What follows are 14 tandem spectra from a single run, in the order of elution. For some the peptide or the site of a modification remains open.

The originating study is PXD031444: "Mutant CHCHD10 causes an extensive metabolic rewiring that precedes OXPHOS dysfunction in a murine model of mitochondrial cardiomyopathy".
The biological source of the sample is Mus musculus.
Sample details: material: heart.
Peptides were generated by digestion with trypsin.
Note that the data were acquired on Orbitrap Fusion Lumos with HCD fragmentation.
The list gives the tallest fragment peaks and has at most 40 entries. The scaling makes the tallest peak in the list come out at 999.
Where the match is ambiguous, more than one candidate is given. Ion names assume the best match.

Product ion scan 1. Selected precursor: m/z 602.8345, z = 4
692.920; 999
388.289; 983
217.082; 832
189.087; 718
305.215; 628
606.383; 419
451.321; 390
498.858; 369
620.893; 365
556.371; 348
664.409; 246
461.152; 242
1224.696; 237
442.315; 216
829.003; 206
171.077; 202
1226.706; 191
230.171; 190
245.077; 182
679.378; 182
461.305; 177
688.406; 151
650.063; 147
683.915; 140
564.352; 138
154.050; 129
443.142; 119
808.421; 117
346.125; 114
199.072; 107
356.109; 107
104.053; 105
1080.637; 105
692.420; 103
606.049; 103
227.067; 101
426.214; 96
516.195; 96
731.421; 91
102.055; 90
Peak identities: 102.06: E immonium | 104.05: M immonium | 189.09: a2 | 199.07: b2-H2O | 217.08: b2 | 227.07: int(ED-H2O) | 245.08: int(ED) | 305.22: tag ion | 346.13: b3 | 442.32: y2++ | 443.14: b4-H2O | 451.32: y1 | 461.15: b4 | 498.86: y3++ | 556.37: y4++ | 564.35: int(MK(tmtpro)) | 606.38: y8+++ | 620.89: y5++ | 650.06: y9+++ | 664.41: y6++ | 679.38: int(DMK(tmtpro)) | 683.92: y7-H2O++ | 688.41: y10+++ | 692.92: y7++ | 731.42: y11+++ | 808.42: int(EDMK(tmtpro))
Hits:
1. SEEDMK(tmtpro)GSEDLK(tmtpro)K(tmtpro): 99%
Precursor mass error: +0.1 ppm | Bond coverage: 11 of 12 | Observed mass: 2407.309 Da

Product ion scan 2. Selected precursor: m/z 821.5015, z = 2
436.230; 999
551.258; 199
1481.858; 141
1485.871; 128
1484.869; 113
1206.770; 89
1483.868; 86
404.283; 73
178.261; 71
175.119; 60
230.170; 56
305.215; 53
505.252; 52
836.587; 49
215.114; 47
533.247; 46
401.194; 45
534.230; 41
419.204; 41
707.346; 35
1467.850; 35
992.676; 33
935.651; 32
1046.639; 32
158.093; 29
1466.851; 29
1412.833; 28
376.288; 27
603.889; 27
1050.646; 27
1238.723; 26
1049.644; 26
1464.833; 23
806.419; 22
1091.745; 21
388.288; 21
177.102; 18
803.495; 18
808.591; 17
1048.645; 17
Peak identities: 158.09: y1-NH3 | 175.12: y1 | 215.11: y2-NH3 | 305.22: tag ion | 376.29: a1 | 404.28: b1 | 419.20: y4-NH3 | 436.23: y4 | 534.23: y5-NH3 | 551.26: y5 | 603.89: b6++ | 707.35: y7 | 806.42: y8 | 808.59: a2 | 836.59: b2 | 935.65: b3 | 992.68: b4 | 1091.75: b5 | 1206.77: b6 | 1238.72: y9
Hits:
1. (tmtpro)-VK(tmtpro)VGVN(deam)GFGR: 99%
Precursor mass error: +1.5 ppm | Bond coverage: 7 of 9 | Observed mass: 1640.988 Da

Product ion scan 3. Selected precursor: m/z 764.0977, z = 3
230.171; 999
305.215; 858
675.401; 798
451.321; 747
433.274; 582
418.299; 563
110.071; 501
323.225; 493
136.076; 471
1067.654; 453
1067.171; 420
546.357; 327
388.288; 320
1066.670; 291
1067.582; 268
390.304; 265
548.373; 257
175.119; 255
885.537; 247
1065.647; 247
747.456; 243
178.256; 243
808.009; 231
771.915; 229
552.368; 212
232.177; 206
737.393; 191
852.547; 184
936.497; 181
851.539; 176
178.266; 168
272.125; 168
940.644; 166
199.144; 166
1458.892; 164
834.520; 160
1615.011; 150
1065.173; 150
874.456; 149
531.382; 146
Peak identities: 110.07: H immonium | 136.08: Y immonium | 305.22: tag ion | 390.30: a1 | 418.30: b1 | 451.32: y1 | 531.38: b2 | 747.46: b4 | 834.52: y4-NH3 | 851.54: y4 | 852.55: y4 13C
Hits:
1. (tmtpro)-ILTDYGFEGHPFRK(tmtpro) with an M+2 precursor: 85%
Bond coverage: 5 of 13 | Observed mass: 2289.271 Da (M+2 peak)

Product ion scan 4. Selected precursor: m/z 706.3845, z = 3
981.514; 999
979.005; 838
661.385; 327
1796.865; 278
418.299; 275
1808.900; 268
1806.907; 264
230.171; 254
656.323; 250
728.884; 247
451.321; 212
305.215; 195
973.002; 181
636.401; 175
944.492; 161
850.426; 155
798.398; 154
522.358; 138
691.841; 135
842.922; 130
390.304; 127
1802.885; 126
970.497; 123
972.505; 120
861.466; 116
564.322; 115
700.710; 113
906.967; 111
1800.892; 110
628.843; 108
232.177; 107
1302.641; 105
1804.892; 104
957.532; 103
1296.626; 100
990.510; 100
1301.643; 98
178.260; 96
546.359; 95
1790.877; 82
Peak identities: 305.22: tag ion | 390.30: a1 | 418.30: b1 | 451.32: y1 | 522.36: y2 | 546.36: b2 | 564.32: y8++ | 628.84: y9++ | 636.40: y3 | 661.39: b3 | 700.71: parent-NH3+++ | 728.88: y11++ | 850.43: y13++ | 861.47: b5 | 957.53: y6 | 972.51: b6-H2O | 990.51: b6
Hits:
1. (tmtpro)-LQDAEEAVEAVNAK(tmtpro) with a sodium ion in place of a proton (+21.982 Da) (unlocalised): 90%
Observed mass: 2116.132 Da

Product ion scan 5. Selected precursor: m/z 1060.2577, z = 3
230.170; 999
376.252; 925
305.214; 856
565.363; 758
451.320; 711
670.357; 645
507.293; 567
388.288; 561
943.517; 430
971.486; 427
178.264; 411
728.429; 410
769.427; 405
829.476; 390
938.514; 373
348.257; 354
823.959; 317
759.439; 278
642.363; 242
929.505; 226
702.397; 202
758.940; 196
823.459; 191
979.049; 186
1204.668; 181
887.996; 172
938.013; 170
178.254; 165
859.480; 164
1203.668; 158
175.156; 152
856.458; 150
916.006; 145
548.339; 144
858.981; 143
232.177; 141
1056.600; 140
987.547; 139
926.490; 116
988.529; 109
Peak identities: 305.21: tag ion | 348.26: a1 | 376.25: b1 | 451.32: y1 | 507.29: b2 | 548.34: y2-NH3 | 565.36: y2 | 642.36: a3 | 670.36: b3 | 702.40: b7++ | 728.43: y3 | 758.94: b8++ | 759.44: b8++ 13C | 769.43: b4 | 823.46: b9++ | 823.96: b9++ 13C | 829.48: y4 | 856.46: b5 | 858.98: b10++ | 859.48: b10++ 13C | 926.49: y5-NH3 | 929.51: b12-NH3++ | 938.01: b12++ | 938.51: b12++ 13C | 943.52: y5 | 971.49: b6 | 987.55: b13++ | 1056.60: y6 | 1203.67: y7 | 1204.67: y16++
Hits:
1. (tmtpro)-AMYVSDK(tmtpro)LEAGTVFINTYNK(tmtpro) with an M+2 precursor: 99%
Bond coverage: 18 of 19 | Observed mass: 3177.751 Da (M+2 peak)

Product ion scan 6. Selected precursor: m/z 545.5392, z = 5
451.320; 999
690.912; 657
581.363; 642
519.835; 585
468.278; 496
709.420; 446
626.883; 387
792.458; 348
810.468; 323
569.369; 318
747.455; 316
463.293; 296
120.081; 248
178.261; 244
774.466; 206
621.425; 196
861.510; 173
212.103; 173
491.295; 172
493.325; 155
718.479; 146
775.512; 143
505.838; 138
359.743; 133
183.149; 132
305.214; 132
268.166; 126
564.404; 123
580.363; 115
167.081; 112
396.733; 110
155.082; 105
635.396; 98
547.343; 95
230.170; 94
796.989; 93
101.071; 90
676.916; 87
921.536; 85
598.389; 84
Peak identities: 101.07: Q immonium | 155.08: int(GP) | 212.10: int(GPG) | 268.17: int(LGP) | 305.21: tag ion | 359.74: y4++ | 451.32: y1 | 463.29: b3++ | 519.84: b4++ | 564.40: y2 | 569.37: b5++ | 621.43: y3 | 626.88: b6++ | 690.91: b7++ | 718.48: y4 | 747.46: b8++ | 796.99: b9++ | 861.51: b10++
Hits:
1. (tmtpro)-K(tmtpro)MGLVDQLVEP(ox)LGPGIK(tmtpro) with an M+1 precursor: 75%
Observed mass: 2722.660 Da (M+1 peak)

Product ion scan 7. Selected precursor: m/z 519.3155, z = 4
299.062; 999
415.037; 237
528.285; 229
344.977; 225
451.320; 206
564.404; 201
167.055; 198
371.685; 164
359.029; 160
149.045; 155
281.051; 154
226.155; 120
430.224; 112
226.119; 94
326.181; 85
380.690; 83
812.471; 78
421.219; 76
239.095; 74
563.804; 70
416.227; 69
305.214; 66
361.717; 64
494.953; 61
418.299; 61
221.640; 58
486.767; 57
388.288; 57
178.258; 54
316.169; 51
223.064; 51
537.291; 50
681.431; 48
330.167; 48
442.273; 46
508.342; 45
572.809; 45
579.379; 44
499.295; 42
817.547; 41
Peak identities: 221.64: b1++ | 305.21: tag ion | 330.17: b3++ | 371.69: b4-H2O++ | 380.69: b4++ | 421.22: b5-H2O++ | 430.22: b5++ | 442.27: b1 | 451.32: y1 | 486.77: b6++ | 499.30: b2 | 528.29: b7-H2O++ | 537.29: b7++ | 563.80: b8-H2O++ | 564.40: y2 | 572.81: b8++ | 812.47: b13++ | 817.55: y5
Hits:
1. (tmtpro)-HGC(cam)TVLTALGT(-h2o)ILK(tmtpro): 45%
2. (tmtpro)-HGC(cam)TVLT(-h2o)ALGTILK(tmtpro): 35%
3. (tmtpro)-HGC(cam)T(-h2o)VLTALGTILK(tmtpro): 5%
Positional isomers that this scan does not fully resolve.
Observed mass: 2073.233 Da

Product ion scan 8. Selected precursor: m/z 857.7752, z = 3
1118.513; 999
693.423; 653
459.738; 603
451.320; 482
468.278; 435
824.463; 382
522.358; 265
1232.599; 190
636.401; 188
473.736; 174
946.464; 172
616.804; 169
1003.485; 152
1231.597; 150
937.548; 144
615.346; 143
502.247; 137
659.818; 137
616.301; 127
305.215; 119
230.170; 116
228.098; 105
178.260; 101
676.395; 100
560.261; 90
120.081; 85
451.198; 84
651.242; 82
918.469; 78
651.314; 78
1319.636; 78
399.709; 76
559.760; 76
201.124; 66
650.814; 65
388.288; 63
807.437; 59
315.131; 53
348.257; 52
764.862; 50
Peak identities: 120.08: F immonium | 201.12: int(LS) | 305.22: tag ion | 451.32: y1 | 468.28: b1 | 522.36: y2 | 615.35: b2 | 636.40: y3 | 676.40: y4-NH3 | 693.42: y4 | 807.44: y5-NH3 | 824.46: y5 | 918.47: a5 | 937.55: y6 | 946.46: b5 | 1003.49: b6 | 1118.51: b7 | 1231.60: b8 | 1232.60: b8 13C
Hits:
1. (tmtpro)-YFD(-h2o)SFGDLSSASAIMGNAK(tmtpro): 60%
2. (tmtpro)-YFDS(-h2o)FGDLSSASAIMGNAK(tmtpro): 25%
Positional isomers that this scan does not fully resolve.
Observed mass: 2570.304 Da

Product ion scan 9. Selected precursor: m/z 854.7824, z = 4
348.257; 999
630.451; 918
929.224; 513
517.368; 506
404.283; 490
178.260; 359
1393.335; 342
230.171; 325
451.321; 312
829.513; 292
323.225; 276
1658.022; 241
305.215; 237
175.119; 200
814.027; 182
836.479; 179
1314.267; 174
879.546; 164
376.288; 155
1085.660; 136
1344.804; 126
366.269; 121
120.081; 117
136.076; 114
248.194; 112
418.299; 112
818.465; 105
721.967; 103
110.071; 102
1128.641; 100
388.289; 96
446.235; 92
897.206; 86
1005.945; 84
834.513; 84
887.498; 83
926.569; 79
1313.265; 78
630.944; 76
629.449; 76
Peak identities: 175.12: y1 | 305.22: tag ion | 376.29: a1 | 404.28: b1 | 517.37: b2 | 630.45: b3 | 721.97: b8++ | 814.03: b10++ | 829.51: y12++ | 879.55: b11++ | 926.57: int(PPGK(tmtpro)EL) | 929.22: y20+++ | 1344.80: y19++ | 1393.34: y20++ | 1658.02: y12
Hits:
1. (tmtpro)-VILPPGK(tmtpro)ELAMPGEDLK(tmtpro)LSLILR with an M+1 precursor: 90%
Bond coverage: 8 of 22 | Observed mass: 3415.100 Da (M+1 peak)

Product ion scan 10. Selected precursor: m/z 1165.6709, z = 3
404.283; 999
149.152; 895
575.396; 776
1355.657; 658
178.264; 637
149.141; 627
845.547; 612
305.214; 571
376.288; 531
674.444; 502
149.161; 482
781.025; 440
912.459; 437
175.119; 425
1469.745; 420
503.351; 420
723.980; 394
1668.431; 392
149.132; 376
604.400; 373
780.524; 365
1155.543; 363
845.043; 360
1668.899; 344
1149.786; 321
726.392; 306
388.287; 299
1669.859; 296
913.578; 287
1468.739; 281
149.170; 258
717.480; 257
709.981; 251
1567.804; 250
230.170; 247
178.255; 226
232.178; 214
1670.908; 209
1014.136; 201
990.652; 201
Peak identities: 175.12: y1 | 305.21: tag ion | 376.29: a1 | 404.28: b1 | 503.35: b2 | 575.40: b5++ | 604.40: b3 | 674.44: b7++ | 717.48: b4 | 723.98: b8++ | 726.39: y5 | 780.52: b9++ | 781.03: b9++ 13C | 845.04: b10++ | 845.55: b10++ 13C | 912.46: y7 | 913.58: b11++ | 1149.79: b5 | 1155.54: y9 | 1355.66: y11 | 1468.74: y12 | 1469.75: y12 13C | 1567.80: y13
Hits:
1. (tmtpro)-VVTLK(tmtpro)PTVLEHTVISLNEGEQYLFR with an M+1 precursor: 99%
Bond coverage: 17 of 24 | Observed mass: 3493.991 Da (M+1 peak)

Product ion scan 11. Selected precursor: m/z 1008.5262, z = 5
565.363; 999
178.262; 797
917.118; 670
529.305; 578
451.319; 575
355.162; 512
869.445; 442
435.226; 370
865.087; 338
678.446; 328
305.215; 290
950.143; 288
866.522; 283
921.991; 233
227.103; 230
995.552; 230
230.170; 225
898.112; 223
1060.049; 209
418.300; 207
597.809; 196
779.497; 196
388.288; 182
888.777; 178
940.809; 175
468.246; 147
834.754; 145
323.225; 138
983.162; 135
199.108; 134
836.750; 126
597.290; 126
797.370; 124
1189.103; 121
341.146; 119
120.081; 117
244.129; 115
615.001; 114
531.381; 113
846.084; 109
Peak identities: 120.08: F immonium | 199.11: int(TP) | 227.10: int(PE) | 305.22: tag ion | 341.15: int(PQD) | 355.16: int(PEQ) | 435.23: b5++ | 451.32: y1 | 468.25: int(PEQI) | 529.31: b2 | 565.36: y2 | 597.29: int(PEQIE) | 597.81: b8++ | 615.00: b11+++ | 678.45: y3 | 779.50: y4 | 846.08: b16+++ | 865.09: b17+++ | 866.52: y5 | 869.45: b5 | 898.11: b18+++ | 917.12: b19+++ | 921.99: b11++ | 950.14: b20+++ | 983.16: b21+++ | 1060.05: b13++
Hits:
1. (tmtpro)-SHPQDPIDTK(tmtpro)DFEQEC(cam)GVGVVVTPEQIEEAVESTINK(tmtpro) with an M+1 precursor: 85%
Bond coverage: 16 of 36 | Observed mass: 5037.595 Da (M+1 peak)

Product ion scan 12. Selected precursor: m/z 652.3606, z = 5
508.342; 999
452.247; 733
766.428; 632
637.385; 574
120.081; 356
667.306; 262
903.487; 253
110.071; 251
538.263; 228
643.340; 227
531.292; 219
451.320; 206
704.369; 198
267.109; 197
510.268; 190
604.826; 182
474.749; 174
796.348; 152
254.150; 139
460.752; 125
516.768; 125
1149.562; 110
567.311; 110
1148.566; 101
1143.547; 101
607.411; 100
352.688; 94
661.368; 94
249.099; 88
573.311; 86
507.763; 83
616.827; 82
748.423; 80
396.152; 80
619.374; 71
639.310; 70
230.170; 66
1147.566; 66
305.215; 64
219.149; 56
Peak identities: 110.07: H immonium | 120.08: F immonium | 249.10: int(EH-H2O) | 267.11: int(EH) | 305.22: tag ion | 352.69: b3++ | 396.15: int(EEH) | 451.32: y1 | 474.75: b5++ | 508.34: y2 | 531.29: b6++ | 567.31: b2 | 604.83: b7++ | 607.41: y3 | 661.37: b8++ | 704.37: b3
Hits:
1. (tmtpro)-FDHPFLFIIFEEHTQSPIFVGK(tmtpro) with an M+1 precursor: 65%
2. (tmtpro)-FDHPFLFIIFEEHTQSPLFVGK(tmtpro) with an M+1 precursor: 25%
The I/L forms fit the peaks equally well.
Observed mass: 3256.767 Da (M+1 peak)

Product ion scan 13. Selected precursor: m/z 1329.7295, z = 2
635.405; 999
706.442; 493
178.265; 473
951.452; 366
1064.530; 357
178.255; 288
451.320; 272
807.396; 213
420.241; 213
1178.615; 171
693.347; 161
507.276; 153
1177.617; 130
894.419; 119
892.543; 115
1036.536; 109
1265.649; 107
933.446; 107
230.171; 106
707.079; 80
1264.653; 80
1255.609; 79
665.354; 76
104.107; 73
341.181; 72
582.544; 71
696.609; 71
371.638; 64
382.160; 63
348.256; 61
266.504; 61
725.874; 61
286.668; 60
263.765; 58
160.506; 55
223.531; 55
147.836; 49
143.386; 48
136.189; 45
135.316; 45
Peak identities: 420.24: b1 | 451.32: y1 | 507.28: b2 | 635.41: y3 | 665.35: a3 | 693.35: b3 | 706.44: y4 | 807.40: b4 | 892.54: y6 | 933.45: b6-H2O | 951.45: b6 | 1036.54: a7 | 1064.53: b7 | 1177.62: b8 | 1178.62: b8 13C | 1264.65: b9 | 1265.65: b9 13C
Hits:
1. (tmtpro)-DSWNSGIISVMSALSVAPSK(tmtpro) with an M+1 precursor: 99%
Bond coverage: 12 of 19 | Observed mass: 2657.444 Da (M+1 peak)

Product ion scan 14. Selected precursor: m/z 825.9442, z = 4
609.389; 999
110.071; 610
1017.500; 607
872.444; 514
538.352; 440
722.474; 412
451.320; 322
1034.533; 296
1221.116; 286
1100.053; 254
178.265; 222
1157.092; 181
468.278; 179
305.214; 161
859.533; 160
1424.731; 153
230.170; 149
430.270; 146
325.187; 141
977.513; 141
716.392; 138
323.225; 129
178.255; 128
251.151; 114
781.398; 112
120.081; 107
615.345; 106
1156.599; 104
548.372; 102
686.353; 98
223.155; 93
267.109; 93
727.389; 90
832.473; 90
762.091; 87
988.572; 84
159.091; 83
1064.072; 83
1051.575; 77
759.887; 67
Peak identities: 110.07: H immonium | 120.08: F immonium | 159.09: W immonium | 223.16: int(HL-CO) | 251.15: int(HL) | 267.11: int(EH) | 305.21: tag ion | 325.19: int(PLN) | 430.27: y5++ | 451.32: y1 | 468.28: b1 | 538.35: y2 | 609.39: y3 | 615.35: b2 | 686.35: b8++ | 716.39: b3 | 722.47: y4 | 727.39: int(PTRFPQ) | 759.89: b9++ | 859.53: y5 | 872.44: b11++ | 977.51: b13++ | 988.57: y6 | 1017.50: b5 | 1034.53: b14++ | 1100.05: b15++ | 1156.60: b16++ | 1157.09: b16++ 13C | 1221.12: b17++
Hits:
1. (tmtpro)-YFTWDPTRFPQPLNMLEHLASK(tmtpro) with an M+1 precursor: 99%
Bond coverage: 16 of 21 | Observed mass: 3299.748 Da (M+1 peak)